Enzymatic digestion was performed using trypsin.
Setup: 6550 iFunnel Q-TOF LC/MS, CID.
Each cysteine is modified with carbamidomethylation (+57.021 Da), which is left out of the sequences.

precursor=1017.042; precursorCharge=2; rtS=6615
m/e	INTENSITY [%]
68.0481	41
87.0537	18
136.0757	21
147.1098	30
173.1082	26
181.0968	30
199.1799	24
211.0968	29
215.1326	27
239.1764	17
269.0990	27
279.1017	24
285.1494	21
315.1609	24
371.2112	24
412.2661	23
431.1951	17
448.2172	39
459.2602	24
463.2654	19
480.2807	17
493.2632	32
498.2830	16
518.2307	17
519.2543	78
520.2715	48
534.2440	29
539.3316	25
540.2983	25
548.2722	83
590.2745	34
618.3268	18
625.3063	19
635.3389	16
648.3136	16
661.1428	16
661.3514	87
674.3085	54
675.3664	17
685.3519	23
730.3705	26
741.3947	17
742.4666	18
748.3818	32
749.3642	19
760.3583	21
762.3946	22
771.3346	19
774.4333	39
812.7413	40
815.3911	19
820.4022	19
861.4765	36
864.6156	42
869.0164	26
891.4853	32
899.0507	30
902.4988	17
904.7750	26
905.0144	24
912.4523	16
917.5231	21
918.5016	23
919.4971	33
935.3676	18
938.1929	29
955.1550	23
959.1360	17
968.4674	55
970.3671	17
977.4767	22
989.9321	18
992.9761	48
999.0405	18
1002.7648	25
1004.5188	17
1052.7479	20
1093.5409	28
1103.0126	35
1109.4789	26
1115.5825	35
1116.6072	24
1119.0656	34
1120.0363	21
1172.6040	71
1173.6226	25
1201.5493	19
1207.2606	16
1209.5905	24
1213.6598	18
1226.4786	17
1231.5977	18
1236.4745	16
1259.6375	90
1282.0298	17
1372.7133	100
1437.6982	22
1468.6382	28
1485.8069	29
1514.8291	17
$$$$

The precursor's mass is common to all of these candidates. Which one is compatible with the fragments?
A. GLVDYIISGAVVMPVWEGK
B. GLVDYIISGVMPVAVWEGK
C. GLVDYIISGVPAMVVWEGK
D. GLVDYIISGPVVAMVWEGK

Choice D, GLVDYIISGPVVAMVWEGK.

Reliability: 99%
Peak identities: 136.0757: Imm-Y | 315.1609: y3-18 | 519.2543: y4 | 520.2715: a5 | 548.2722: b5 | 618.3268: y5 | 661.3514: b6 | 749.3642: y6 | 774.4333: b7 | 820.4022: y7 | 861.4765: b8 | 918.5016: b9 | 1115.5825: y10 | 1172.6040: y11 | 1213.6598: b12 | 1259.6375: y12 | 1372.7133: y13 | 1485.8069: y14 | 1514.8291: b15